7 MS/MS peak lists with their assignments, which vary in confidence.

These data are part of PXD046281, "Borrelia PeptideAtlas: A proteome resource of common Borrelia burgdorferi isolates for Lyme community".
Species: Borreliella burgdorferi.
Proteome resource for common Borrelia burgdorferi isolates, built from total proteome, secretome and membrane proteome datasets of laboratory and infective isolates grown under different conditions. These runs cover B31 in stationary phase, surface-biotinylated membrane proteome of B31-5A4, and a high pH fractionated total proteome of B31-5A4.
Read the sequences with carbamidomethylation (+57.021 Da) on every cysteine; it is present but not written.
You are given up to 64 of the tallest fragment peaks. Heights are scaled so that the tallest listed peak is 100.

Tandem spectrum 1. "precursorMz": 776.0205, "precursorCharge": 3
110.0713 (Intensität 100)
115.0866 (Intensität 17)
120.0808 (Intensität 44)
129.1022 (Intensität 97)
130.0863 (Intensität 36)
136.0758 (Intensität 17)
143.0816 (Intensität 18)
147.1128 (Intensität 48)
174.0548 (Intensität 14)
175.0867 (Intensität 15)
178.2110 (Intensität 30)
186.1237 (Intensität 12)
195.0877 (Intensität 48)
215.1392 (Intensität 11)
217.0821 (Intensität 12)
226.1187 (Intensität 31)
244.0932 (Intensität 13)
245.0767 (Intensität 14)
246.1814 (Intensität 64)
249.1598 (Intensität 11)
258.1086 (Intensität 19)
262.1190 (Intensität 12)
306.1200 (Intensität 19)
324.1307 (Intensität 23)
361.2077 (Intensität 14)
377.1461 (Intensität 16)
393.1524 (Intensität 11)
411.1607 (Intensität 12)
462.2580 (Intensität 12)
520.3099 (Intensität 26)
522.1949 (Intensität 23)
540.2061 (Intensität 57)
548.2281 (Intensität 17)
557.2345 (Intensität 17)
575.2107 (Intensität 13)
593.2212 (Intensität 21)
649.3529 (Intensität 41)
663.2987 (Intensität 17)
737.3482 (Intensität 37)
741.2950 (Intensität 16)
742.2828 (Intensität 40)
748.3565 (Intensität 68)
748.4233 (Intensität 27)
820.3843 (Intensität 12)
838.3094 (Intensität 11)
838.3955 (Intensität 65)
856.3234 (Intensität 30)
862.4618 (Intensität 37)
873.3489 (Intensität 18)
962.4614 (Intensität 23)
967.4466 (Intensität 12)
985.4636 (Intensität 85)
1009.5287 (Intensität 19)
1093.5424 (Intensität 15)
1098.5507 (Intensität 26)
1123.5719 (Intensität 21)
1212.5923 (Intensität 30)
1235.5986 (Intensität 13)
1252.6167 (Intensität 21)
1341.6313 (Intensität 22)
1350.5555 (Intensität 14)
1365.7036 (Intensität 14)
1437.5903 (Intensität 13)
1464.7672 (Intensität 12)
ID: unassigned
Observed mass: 2325.040 Da

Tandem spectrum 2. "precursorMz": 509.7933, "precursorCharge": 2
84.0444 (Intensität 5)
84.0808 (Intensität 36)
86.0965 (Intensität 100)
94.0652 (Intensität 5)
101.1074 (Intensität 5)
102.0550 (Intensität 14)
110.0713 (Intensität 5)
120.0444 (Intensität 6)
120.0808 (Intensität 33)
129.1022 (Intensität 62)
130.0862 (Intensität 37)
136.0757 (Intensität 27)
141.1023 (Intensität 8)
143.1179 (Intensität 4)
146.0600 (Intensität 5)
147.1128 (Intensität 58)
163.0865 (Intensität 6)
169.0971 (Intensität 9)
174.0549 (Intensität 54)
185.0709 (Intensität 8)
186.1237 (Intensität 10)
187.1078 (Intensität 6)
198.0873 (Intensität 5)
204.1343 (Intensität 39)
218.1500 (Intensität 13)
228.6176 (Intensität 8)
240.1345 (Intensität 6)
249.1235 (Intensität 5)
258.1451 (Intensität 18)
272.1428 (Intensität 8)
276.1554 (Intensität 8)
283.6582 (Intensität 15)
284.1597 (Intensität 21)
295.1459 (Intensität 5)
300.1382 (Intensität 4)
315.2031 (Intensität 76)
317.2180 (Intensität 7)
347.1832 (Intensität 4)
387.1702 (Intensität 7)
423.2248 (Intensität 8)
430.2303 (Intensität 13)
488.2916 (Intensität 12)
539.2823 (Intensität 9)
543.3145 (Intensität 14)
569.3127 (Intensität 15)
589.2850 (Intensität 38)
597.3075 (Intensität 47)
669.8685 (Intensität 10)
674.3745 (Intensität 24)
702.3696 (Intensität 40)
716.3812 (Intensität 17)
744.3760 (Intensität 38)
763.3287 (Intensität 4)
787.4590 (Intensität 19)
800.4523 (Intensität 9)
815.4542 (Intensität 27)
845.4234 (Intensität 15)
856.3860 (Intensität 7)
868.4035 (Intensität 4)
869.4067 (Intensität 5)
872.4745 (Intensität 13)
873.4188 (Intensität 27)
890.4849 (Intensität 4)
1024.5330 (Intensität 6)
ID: KNANKFPAK selected as M+1
P(correct): 50%
Alternatives: KNAN(deam)KFPAK (20%); KN(deam)ANKFPAK (20%)
Observed mass: 1017.572 Da (M+1 peak)
Fragment matches for the first candidate: 147.1128 (y1), 218.1500 (y2), 315.2031 (y3), 800.4523 (b7), 129.1022 (y1-H2O), 130.0862 (y1-NH3), 872.4745 (y8-NH3), 539.2823 (b5-NH3), 101.1074 (a1), 84.0808 (imm K-NH3), 120.0808 (imm F)

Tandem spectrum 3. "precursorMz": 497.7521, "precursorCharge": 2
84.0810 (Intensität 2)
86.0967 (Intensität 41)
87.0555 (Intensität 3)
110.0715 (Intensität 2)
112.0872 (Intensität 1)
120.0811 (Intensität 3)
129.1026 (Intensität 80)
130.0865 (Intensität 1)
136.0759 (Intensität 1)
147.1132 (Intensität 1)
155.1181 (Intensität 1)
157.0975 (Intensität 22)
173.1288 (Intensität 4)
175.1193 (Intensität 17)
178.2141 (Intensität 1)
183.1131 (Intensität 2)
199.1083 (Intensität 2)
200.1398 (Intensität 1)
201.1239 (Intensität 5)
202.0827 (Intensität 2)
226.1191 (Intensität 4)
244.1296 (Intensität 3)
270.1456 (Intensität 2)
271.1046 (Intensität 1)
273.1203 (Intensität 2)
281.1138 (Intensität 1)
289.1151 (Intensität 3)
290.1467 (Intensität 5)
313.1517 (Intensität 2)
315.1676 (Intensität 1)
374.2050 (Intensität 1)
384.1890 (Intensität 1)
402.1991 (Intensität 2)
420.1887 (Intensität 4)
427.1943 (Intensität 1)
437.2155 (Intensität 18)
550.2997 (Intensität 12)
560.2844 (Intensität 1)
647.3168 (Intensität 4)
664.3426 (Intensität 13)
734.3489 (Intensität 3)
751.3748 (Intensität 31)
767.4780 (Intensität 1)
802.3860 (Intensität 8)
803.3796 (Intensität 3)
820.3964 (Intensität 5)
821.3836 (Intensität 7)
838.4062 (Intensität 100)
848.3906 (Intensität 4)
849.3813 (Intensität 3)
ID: (ac)-ISSNIFDR selected as M+1
P(correct): 90%
Molecular formula: C43H68N12O15; Theoretical neutral mass: 992.4927 Da; Matched intensity: 64%; Observed mass: 993.490 Da (M+1 peak)
Fragment matches: 175.1193 (y1), 290.1467 (y2), 437.2155 (y3), 550.2997 (y4), 664.3426 (y5), 751.3748 (y6), 838.4062 (y7), 273.1203 (y2-NH3), 420.1887 (y3-NH3), 647.3168 (y5-NH3), 734.3489 (y6-NH3), 820.3964 (y7-H2O), 821.3836 (y7-NH3), 202.0827 (internal SN), 271.1046 (internal SSN-H2O), 289.1151 (internal SSN), 315.1676 (internal SNI), 402.1991 (internal SSNI), 86.0967 (imm L/I), 87.0555 (imm N), 112.0872 (imm R-NH3), 120.0811 (imm F)

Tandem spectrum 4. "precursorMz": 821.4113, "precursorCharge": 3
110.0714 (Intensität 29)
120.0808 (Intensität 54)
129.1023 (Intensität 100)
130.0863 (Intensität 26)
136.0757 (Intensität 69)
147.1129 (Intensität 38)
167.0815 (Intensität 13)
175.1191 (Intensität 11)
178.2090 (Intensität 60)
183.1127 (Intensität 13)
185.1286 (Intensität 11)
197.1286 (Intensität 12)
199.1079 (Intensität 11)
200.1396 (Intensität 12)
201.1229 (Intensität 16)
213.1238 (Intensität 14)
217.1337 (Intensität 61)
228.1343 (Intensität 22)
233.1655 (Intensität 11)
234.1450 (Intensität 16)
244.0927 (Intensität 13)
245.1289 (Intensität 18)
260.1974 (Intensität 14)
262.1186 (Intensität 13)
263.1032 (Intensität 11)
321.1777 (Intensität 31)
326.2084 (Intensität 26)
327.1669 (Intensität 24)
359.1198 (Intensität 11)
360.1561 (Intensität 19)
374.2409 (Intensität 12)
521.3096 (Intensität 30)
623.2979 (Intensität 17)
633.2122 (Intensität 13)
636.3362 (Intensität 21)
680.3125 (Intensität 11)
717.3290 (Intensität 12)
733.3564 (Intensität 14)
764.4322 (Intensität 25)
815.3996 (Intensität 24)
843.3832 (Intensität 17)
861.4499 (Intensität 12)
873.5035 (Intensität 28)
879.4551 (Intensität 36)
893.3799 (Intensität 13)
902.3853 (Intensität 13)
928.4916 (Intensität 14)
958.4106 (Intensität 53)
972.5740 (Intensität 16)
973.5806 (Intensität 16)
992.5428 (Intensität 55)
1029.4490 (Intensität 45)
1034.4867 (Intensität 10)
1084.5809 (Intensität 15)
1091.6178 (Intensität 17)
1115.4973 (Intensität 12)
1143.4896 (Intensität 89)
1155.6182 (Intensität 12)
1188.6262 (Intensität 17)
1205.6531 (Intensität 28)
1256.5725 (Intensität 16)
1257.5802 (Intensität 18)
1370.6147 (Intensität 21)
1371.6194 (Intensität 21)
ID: (ac)-GLICHGYDANLNVLDKDFNLK selected as M+1
P(correct): 99%
Molecular formula: C109H169N29O34S; Theoretical neutral mass: 2460.2107 Da; Matched intensity: 66%; Observed mass: 2461.212 Da (M+1 peak)
Fragment matches: 147.1129 (y1), 260.1974 (y2), 374.2409 (y3), 521.3096 (y4), 636.3362 (y5), 764.4322 (y6), 879.4551 (y7), 992.5428 (y8), 1091.6178 (y9), 1205.6531 (y10), 213.1238 (b2), 326.2084 (b3), 623.2979 (b5), 843.3832 (b7), 958.4106 (b8), 1029.4490 (b9), 1143.4896 (b10), 1256.5725 (b11), 1370.6147 (b12), 129.1023 (y1-H2O), 130.0863 (y1-NH3), 861.4499 (y7-H2O), 1188.6262 (y10-NH3), 185.1286 (a2), 1115.4973 (a10), 815.3996 (prec-NH3 3+), 200.1396 (internal NL-CO), 228.1343 (internal NL), 262.1186 (internal FN), 263.1032 (internal DF), 110.0714 (imm H), 120.0808 (imm F), 136.0757 (imm Y), 1257.5802 (b11 isotope), 1371.6194 (b12 isotope)

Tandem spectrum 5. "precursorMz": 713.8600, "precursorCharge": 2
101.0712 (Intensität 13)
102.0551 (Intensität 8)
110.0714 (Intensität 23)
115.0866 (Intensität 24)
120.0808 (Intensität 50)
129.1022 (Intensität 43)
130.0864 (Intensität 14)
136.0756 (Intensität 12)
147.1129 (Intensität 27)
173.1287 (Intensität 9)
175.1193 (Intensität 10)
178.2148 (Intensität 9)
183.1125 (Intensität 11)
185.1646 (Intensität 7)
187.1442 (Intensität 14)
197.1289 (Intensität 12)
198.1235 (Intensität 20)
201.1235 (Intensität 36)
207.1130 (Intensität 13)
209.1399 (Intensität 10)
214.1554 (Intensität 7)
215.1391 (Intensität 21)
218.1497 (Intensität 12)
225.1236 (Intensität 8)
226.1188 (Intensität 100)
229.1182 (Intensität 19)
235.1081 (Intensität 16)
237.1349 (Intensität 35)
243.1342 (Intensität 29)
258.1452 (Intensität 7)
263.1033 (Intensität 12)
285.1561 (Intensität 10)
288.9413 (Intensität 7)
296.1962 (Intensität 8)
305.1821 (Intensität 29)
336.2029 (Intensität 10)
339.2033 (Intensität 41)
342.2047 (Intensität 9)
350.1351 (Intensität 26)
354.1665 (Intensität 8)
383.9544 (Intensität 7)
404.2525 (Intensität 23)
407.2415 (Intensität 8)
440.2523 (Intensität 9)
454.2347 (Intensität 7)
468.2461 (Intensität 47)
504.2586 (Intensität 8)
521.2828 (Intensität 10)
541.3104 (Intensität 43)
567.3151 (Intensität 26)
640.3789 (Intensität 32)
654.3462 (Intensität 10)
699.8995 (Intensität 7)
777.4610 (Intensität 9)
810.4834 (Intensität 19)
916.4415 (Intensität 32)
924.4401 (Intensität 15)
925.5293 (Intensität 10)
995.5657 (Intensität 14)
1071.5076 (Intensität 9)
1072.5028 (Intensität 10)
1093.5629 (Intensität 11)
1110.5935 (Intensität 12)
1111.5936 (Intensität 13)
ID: unidentified
Observed mass: 1425.705 Da

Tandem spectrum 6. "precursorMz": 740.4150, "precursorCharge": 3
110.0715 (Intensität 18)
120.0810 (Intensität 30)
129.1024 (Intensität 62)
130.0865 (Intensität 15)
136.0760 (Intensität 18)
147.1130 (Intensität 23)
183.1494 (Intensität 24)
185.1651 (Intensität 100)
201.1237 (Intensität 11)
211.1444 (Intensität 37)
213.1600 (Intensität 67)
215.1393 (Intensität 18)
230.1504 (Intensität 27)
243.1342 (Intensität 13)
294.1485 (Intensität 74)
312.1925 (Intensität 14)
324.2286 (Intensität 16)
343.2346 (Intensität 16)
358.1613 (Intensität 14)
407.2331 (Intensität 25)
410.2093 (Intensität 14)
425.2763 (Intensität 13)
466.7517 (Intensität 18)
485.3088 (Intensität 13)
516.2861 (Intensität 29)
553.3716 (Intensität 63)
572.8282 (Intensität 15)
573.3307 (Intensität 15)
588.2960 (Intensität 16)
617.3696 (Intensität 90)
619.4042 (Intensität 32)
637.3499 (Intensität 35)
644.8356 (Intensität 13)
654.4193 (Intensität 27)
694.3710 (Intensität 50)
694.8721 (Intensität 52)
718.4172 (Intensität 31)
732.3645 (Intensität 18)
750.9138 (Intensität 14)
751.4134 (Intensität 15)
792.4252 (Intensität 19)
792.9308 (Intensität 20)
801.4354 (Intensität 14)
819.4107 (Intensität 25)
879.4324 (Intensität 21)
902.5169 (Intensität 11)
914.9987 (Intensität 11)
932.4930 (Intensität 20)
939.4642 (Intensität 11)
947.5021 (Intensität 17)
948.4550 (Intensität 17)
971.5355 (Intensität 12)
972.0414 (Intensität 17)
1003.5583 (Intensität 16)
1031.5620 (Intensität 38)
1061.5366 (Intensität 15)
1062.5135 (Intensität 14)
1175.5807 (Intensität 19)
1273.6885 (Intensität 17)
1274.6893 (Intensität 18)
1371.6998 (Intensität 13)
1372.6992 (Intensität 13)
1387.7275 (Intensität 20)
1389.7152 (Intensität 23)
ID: VLLHRPGEELENLTPLIM(ox)K selected as M+1
P(correct): 99%
Molecular formula: C99H168N26O29S; Theoretical neutral mass: 2217.2191 Da; Matched intensity: 74%; Observed mass: 2218.223 Da (M+1 peak)
Fragment matches: 147.1130 (y1), 294.1485 (y2), 407.2331 (y3), 617.3696 (y5), 718.4172 (y6), 213.1600 (b2), 619.4042 (b5), 902.5169 (b8), 1031.5620 (b9), 516.2861 (b9 2+), 572.8282 (b10 2+), 1273.6885 (b11), 637.3499 (b11 2+), 1387.7275 (b12), 694.3710 (b12 2+), 750.9138 (b13 2+), 801.4354 (b14 2+), 129.1024 (y1-H2O), 130.0865 (y1-NH3), 230.1504 (y2-CH4SO), 343.2346 (y3-CH4SO), 553.3716 (y5-CH4SO), 654.4193 (y6-CH4SO), 792.4252 (b14-H2O 2+), 792.9308 (b14-NH3 2+), 185.1651 (a2), 1003.5583 (a9), 183.1494 (internal PL-CO), 211.1444 (internal PL), 215.1393 (internal LT), 243.1342 (internal EL), 312.1925 (internal LTP), 324.2286 (internal PLI), 425.2763 (internal LTPL), 110.0715 (imm H), 573.3307 (b10 2+ isotope), 694.8721 (b12 2+ isotope), 751.4134 (b13 2+ isotope), 1274.6893 (b11 isotope)

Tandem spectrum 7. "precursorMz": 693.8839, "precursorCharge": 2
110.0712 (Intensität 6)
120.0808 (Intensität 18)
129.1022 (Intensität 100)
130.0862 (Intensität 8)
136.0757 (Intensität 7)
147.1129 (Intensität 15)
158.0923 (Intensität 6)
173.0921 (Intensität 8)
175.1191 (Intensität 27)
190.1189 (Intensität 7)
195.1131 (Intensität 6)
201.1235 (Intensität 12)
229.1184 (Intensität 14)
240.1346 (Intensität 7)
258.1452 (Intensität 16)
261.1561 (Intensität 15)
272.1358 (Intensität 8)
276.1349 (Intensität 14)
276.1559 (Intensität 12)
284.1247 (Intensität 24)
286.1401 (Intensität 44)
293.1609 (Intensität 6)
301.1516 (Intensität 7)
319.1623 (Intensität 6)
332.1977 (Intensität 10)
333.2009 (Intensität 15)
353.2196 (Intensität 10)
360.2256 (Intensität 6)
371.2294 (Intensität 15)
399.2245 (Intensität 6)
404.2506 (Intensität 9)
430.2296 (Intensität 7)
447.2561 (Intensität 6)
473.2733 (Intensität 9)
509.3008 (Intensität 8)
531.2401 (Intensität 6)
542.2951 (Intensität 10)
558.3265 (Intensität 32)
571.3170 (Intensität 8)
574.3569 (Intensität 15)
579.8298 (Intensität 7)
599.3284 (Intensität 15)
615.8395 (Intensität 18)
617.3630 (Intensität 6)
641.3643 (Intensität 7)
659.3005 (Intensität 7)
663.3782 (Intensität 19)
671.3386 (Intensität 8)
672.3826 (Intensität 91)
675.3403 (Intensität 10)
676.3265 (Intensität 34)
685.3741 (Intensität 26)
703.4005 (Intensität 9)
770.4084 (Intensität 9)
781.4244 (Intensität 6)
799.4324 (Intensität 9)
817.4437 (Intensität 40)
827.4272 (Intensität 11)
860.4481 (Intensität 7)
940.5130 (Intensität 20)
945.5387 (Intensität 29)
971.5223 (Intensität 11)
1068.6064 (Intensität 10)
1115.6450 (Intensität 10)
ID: (ac)-LDGLKNEGLKEK selected as M+1
P(correct): 99%
Molecular formula: C60H104N16O21; Theoretical neutral mass: 1384.7562 Da; Matched intensity: 41%; Observed mass: 1385.753 Da (M+1 peak)
Fragment matches: 147.1129 (y1), 276.1559 (y2), 404.2506 (y3), 574.3569 (y5), 703.4005 (y6), 817.4437 (y7), 945.5387 (y8), 473.2733 (y8 2+), 1115.6450 (y10), 558.3265 (y10 2+), 615.8395 (y11 2+), 129.1022 (y1-H2O), 130.0862 (y1-NH3), 258.1452 (y2-H2O), 799.4324 (y7-H2O), 286.1401 (internal DGL), 353.2196 (internal LKE-H2O), 371.2294 (internal LKE)